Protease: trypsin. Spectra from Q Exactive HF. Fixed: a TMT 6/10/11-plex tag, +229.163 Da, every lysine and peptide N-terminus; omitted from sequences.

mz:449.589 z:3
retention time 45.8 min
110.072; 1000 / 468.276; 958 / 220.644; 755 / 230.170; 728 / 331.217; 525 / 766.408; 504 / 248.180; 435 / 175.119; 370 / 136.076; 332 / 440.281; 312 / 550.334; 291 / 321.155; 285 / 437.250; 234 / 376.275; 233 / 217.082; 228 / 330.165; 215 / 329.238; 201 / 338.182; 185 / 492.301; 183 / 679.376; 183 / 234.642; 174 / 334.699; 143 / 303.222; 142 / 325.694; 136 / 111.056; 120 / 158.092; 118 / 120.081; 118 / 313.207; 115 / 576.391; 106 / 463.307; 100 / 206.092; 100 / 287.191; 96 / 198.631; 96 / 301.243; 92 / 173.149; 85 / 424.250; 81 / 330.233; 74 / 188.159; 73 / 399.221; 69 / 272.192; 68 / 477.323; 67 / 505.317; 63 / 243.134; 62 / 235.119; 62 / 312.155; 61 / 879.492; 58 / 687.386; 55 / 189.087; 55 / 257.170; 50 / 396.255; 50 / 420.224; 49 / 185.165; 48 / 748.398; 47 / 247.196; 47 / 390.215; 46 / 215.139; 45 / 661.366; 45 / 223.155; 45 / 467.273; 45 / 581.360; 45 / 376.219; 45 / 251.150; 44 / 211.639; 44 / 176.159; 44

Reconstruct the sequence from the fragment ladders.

The uncharged mass of the precursor at m/z 449.589 (3+) is 1345.745 Da.

y fragments, read from the C-terminus, starting with one water and one proton (19.018):
y1 175.119: +156.101 = R
y2 338.182: +163.063 = Y
y3 437.250: +99.068 = V
y4 550.334: +113.084 = L/I
y5 679.376: +129.042 = E
y6 766.408: +87.032 = S
y7 879.492: +113.084 = L/I
Going from the last y ion to the whole peptide (MH+): 467.26 = a mass that would fit H + T, after taking off the terminal +229.16

b-ion ladder, read starting at the N-terminus, from a single proton (1.007):
b1 331.217: +330.210 = T with the terminal +229.16
b2 468.276: +137.059 = H
b3 581.360: +113.084 = L/I

The peptide in the match is THLSELVYR, at 1345.756 Da by calculation. The steps do not tell L from I, so the letters chosen there are not shown by the ladders.

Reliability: 99%
Fragment assignments: 175.119: y1, 338.182: y2, 437.250: y3, 550.334: y4, 679.376: y5, 766.408: y6, 879.492: y7, 331.217: b1, 468.276: b2, 234.642: b2^2+, 581.360: b3, 334.699: b4^2+, 399.221: b5^2+, 158.092: y1-17, 321.155: y2-17, 420.224: y3-17, 661.366: y5-18, 748.398: y6-18, 325.694: b4-18^2+, 390.215: b5-18^2+, 303.222: a1, 440.281: a2, 189.087: internal SE-28, 215.139: internal EL-28, 217.082: internal SE, 223.155: internal HL-28, 243.134: internal EL, 251.150: internal HL, 312.155: internal LSE-18, 330.165: internal LSE, 110.072: imm. H, 136.076: imm. Y, 230.170: intact tag